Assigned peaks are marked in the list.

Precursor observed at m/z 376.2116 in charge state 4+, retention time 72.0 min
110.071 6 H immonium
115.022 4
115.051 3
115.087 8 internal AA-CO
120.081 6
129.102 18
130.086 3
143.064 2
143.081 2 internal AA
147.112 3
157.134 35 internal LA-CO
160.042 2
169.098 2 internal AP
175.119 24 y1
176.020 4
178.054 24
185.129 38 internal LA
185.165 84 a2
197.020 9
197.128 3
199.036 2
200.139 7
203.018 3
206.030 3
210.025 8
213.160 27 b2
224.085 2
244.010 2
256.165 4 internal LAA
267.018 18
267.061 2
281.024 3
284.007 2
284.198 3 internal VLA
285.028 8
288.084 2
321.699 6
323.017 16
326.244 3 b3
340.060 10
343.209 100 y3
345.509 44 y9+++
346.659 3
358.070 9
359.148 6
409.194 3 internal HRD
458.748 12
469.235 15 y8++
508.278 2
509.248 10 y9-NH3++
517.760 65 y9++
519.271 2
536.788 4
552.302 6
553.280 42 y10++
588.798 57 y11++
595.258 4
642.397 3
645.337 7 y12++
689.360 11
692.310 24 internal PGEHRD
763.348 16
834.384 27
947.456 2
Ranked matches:
1) LVLAAPGEHRDPAR | firm
PTMs: none
Molecular formula: C65H108N22O19
Precursor error: +0.8 ppm
Cleavages seen: 7 of 13
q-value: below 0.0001
Species: Pseudomonas aeruginosa
Order taken from the database: L1-V2, G7-D11, P12-A13

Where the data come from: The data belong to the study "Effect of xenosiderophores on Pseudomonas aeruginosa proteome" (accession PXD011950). Taxonomy: Pseudomonas aeruginosa PAO1. Sample details: strain: PAO1; material: cell lysate; medium: iron-starvation medium. Digestion: trypsin. The spectra were recorded on Q Exactive.